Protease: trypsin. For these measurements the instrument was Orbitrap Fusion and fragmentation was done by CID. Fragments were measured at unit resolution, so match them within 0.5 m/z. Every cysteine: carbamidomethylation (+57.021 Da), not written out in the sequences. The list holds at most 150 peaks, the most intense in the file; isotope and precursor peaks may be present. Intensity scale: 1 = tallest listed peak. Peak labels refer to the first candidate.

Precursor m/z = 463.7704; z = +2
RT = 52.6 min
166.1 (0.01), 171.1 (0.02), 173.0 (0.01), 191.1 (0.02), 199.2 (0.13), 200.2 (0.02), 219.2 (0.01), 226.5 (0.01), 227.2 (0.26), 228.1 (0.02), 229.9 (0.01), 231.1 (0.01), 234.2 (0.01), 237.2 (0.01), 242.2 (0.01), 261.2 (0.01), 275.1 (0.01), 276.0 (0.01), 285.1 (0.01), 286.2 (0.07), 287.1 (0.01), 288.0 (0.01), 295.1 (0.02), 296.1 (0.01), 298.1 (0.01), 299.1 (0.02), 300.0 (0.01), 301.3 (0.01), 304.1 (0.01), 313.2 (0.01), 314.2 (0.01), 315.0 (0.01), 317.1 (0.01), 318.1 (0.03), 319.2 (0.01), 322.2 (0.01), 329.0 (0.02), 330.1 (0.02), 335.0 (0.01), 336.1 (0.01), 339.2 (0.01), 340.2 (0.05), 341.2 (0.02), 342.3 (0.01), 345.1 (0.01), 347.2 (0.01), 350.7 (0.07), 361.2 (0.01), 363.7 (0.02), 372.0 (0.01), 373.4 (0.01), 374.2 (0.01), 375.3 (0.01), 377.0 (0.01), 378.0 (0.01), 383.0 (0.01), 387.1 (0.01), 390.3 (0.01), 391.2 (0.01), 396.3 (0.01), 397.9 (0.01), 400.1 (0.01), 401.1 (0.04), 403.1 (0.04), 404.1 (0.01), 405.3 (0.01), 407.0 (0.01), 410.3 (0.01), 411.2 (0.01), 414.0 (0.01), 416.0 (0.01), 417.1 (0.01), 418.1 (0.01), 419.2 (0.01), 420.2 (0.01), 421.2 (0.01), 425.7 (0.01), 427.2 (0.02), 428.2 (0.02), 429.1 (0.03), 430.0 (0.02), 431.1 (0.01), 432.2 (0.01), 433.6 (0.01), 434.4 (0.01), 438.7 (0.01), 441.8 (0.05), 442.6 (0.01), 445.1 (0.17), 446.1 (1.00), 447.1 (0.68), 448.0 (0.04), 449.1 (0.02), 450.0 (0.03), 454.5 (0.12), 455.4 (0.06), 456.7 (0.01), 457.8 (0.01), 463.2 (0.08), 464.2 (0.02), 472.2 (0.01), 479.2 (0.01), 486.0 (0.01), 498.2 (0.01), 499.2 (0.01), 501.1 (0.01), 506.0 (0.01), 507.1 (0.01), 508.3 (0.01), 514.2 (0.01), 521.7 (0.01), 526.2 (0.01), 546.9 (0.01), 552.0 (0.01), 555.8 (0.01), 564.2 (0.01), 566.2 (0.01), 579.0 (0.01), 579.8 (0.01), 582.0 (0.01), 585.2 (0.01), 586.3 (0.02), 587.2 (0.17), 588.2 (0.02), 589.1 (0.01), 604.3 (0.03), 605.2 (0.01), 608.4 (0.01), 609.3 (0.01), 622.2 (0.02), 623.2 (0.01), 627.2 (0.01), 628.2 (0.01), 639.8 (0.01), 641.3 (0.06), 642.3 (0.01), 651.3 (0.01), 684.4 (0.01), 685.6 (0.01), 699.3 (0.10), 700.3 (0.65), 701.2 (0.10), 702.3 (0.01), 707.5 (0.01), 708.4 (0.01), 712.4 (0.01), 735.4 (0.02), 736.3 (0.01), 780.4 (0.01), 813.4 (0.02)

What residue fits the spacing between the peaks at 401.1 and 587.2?
That is a gap of 186.1, so it matches tryptophan (W) (residue mass 186.1).

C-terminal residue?
It is arginine (R).

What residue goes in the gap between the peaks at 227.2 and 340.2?
A gap of 113.0 fits leucine or isoleucine (L/I), residue mass 113.1.

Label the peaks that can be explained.
286.2,y2+ +TR(+10)
401.1,y3+ +D
587.2,y4+ +W
700.3,y5+ +L
350.7,y5++
813.4,y6+ +L
227.2,b2+ +IL
340.2,b3+ +L
641.3,b5+ +WD
199.2,a2+
454.5,precursor-H2O++
588.2,y4+ 13C
642.3,b5+ 13C
701.2,y5+ 13C

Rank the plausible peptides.
1. ILLWDTR(+10)	very high

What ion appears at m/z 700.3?
m/z 700.3: y5+, the last 5 residues (LWDTR), charge 1+.

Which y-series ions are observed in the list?
y2, y3, y4, y5 and y6.

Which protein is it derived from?
Diphthine methyltransferase (DPH7, Q9BTV6), residues 264 to 270; the same sequence is also encoded elsewhere (other genes: 1).

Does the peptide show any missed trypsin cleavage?
No, none.